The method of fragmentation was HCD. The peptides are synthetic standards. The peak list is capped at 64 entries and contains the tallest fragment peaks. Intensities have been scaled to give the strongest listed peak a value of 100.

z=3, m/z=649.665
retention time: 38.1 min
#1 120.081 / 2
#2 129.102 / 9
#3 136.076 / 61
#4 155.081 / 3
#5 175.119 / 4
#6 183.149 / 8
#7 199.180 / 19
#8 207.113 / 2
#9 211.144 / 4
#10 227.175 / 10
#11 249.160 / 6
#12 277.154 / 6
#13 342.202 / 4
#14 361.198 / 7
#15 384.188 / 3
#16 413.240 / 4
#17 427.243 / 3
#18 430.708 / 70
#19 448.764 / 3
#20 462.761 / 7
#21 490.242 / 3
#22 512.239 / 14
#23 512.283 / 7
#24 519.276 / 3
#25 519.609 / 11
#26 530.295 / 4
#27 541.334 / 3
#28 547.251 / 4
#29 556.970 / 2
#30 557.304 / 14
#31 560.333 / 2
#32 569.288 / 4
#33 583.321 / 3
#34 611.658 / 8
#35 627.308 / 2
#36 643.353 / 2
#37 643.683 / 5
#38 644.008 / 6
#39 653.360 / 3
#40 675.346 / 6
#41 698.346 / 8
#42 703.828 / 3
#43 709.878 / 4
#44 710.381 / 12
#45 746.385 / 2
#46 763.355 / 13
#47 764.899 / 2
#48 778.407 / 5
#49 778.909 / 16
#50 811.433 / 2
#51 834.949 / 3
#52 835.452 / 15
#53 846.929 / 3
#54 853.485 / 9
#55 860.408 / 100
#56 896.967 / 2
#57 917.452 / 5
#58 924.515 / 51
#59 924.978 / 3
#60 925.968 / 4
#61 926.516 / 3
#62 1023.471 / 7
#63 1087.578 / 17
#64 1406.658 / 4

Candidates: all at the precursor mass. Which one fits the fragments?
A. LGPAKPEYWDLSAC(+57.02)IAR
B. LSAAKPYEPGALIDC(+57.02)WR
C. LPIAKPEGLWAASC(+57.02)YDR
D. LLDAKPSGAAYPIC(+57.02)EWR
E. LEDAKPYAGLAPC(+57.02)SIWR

D, sequence LLDAKPSGAAYPIC(+57.02)EWR. Matched b and y ion counts: 3 for A, 3 for B, 3 for C, 20 for D and 4 for E.

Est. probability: 99%
Ion assignments:
ion	m/z
y1	175.119
y2	361.198
y3	490.242
y5	763.355
y6	860.408
y6^2	430.708
y7	1023.471
y7^2	512.239
y12	1406.658
y12^2	703.828
y16^2	917.452
b2	227.175
b3	342.202
b4	413.240
b5	541.334
b9	853.485
b9^2	427.243
b10	924.515
b10^2	462.761
b11	1087.578
a2	199.180
int(PI-CO)	183.149
int(PI)	211.144
int(PSGAA)	384.188
int(PSGAAY)	547.251
imm. Y	136.076